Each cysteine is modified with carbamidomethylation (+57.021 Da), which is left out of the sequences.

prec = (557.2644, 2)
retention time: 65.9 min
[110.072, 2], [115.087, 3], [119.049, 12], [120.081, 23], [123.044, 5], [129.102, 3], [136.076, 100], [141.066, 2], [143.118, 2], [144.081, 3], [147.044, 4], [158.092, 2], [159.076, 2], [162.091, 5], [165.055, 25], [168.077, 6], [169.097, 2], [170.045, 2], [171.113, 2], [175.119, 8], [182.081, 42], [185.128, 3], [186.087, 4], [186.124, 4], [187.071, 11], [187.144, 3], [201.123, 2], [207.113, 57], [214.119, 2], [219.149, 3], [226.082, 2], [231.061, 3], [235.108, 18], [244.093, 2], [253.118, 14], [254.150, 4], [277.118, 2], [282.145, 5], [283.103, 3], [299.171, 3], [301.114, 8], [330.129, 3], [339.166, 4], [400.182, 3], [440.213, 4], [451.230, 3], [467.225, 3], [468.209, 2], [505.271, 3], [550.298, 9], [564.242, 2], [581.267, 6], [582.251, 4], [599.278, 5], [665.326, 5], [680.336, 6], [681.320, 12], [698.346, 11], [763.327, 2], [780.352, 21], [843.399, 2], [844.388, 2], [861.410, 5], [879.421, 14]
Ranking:
1. QGIGENVYAY (confident)
Modifications: none
Formula: C50H72N12O17
Calculated monoisotopic mass: 1112.5138 Da
Explained intensity: 55%
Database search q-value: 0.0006
Measured neutral mass: 1112.514 Da
Termini: one end was not made by the enzyme
Fragment matches: Y immonium 136.076, internal GI-CO 143.118, a2 158.092, internal GE-CO 159.076, b2-H2O 168.077, internal GI 171.113, y1 182.081, b2 186.087, internal NV-CO 186.124, internal GE 187.071, internal NV 214.119, internal EN-H2O 226.082, y2-H2O 235.108, internal EN 244.093, y2 253.118, b3-NH3 282.145, internal GEN-H2O 283.103, b3 299.171, internal GEN 301.114, b4-NH3 339.166, internal GENV 400.182, b5-H2O 467.225, b5-NH3 468.209, b6-H2O 581.267, b6-NH3 582.251, b6 599.278, b7-H2O 680.336, b7-NH3 681.320, b7 698.346, b8-H2O 843.399, b8-NH3 844.388, b8 861.410

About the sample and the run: The sample was prepared from Brugia malayi. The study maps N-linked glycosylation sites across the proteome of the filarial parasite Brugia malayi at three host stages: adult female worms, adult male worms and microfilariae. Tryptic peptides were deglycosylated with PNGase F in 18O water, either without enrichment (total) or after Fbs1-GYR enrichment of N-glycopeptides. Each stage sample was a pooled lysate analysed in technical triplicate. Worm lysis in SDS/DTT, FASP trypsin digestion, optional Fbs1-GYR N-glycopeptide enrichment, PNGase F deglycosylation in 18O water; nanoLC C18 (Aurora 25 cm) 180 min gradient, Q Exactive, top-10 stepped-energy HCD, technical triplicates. Experimental condition: material: microfilariae; time: microfilariae; treatment: PNGase F deglycosylation in 18O water; extract: total tryptic peptides (no enrichment). Cleavage enzyme: trypsin. MS2 spectra: HCD, acquired on Q Exactive.